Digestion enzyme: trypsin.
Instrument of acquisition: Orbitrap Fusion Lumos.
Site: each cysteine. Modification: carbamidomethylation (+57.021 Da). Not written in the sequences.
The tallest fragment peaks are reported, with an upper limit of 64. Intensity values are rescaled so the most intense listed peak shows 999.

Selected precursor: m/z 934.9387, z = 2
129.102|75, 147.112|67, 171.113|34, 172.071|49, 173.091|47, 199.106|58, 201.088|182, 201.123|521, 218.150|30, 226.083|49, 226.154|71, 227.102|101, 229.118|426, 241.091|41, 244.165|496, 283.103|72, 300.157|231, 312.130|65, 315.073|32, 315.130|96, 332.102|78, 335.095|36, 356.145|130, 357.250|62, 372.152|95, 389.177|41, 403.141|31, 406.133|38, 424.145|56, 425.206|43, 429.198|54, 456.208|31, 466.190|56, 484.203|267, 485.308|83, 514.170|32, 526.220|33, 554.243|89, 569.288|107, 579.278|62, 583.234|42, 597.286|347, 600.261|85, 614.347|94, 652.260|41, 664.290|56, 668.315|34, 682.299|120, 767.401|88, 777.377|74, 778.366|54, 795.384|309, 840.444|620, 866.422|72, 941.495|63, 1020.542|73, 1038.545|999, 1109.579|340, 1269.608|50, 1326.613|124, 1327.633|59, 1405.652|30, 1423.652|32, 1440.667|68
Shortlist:
  DIAENGCAPTPEEQLPK 0.99
Mods: only the fixed ones | Monoisotopic mass: 1867.8622 Da | Measured neutral mass: 1867.863 Da | Order not fixed by the main ion series: D1-I2, P11-E12
Ions assigned: y1 +K 147.11, y2 +P 244.17, y3 +L 357.25, y4 +Q 485.31, y5 +E 614.35, y7 +PE 840.44, y8 +T 941.50, y9 +P 1038.55, y10 +A 1109.58, y11 +C 1269.61, y12 +G 1326.61, y13 +N 1440.67, b2 +DI 229.12, b3 +A 300.16, b4 +E 429.20, b6 +NG 600.26, y1-H2O 129.10, y2-H2O 226.15, y9-H2O 1020.54, y13-NH3 1423.65, b5-NH3 526.22, b6-NH3 583.23, a2 201.12, internal PT-CO 171.11, internal NG 172.07, internal AE-CO 173.09, internal PT 199.11, internal AE 201.09, internal PE 227.10, internal AEN 315.13, internal NGC 332.10, internal PEE 356.15, internal AENG 372.15, internal NGCA 403.14, internal PEEQ 484.20, internal PTPEE 554.24, internal PEEQL 597.29, internal PTPEEQ 682.30